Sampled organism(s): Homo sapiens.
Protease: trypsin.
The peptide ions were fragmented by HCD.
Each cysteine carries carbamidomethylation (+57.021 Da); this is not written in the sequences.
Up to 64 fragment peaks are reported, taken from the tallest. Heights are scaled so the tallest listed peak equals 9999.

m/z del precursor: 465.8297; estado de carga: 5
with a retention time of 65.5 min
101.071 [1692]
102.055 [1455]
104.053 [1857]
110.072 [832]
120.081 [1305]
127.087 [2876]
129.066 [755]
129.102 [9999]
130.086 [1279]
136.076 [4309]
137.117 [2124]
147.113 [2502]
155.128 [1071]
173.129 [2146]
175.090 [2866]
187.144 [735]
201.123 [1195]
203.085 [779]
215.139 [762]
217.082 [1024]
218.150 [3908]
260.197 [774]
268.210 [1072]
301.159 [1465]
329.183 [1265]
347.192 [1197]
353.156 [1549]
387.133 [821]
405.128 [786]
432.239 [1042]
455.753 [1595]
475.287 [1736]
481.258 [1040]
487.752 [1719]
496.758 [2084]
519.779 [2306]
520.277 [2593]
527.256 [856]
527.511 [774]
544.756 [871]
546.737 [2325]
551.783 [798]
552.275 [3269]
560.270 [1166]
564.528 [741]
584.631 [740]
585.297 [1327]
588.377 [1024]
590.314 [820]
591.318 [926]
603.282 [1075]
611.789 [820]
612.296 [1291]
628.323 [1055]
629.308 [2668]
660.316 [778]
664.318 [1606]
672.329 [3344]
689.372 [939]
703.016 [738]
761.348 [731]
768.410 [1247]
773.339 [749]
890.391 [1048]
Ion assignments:
| m/z | ion |
|---|---|
| 147.113 | y1 |
| 218.150 | y2 |
| 347.192 | y3 |
| 475.287 | y4 |
| 588.377 | y5 |
| 432.239 | y7 2+ |
| 496.758 | y8 2+ |
| 203.085 | b2 |
| 546.737 | b9 2+ |
| 603.282 | b10 2+ |
| 660.316 | b16 3+ |
| 129.102 | y1-H2O |
| 130.086 | y1-NH3 |
| 201.123 | y2-NH3 |
| 329.183 | y3-H2O |
| 487.752 | y8-H2O 2+ |
| 551.783 | y9-H2O 2+ |
| 552.275 | y9-NH3 2+ |
| 175.090 | a2 |
| 101.071 | imm Q |
| 102.055 | imm E |
| 104.053 | imm M |
What it could be:
#1 AMKDEEKMEIQEM[+15.9949]QLKEAK: 50%
#2 AMKDEEKMELQEM[+15.9949]QLKEAK: 50%
The I/L forms fit the peaks equally well.
Precursor neutral mass: 2324.112 Da